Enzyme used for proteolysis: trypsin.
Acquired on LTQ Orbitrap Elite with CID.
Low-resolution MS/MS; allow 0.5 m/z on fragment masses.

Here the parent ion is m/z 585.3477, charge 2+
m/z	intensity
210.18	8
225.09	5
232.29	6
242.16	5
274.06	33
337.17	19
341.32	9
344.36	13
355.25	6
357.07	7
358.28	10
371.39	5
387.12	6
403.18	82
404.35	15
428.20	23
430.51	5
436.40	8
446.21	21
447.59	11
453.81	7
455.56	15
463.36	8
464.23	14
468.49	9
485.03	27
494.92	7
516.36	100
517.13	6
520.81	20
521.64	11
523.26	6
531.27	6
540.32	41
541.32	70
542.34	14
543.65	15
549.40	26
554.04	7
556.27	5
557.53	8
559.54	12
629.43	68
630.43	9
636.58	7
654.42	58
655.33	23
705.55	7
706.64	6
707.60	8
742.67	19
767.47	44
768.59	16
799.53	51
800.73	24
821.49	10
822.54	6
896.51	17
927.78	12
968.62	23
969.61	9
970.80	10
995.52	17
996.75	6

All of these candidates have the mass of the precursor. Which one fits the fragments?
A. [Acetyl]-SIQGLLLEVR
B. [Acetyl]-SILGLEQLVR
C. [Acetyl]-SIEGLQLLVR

A

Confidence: 0.99
Annotated peaks: 516.36: y4 | 403.18: y3 | 541.32: b5 | 629.43: y5 | 654.42: b6 | 799.53: y7 | 767.47: b7 | 274.06: y2 | 428.20: b4 | 655.33: b6 iso1 | 520.81: y9++ | 995.52: b9 | 896.51: b8 | 768.59: b7 iso1 | 404.35: y3 iso1 | 542.34: b5 iso1 | 464.23: y8++ | 630.43: y5 iso1 | 523.26: b5-H2O | 225.09: b2-H2O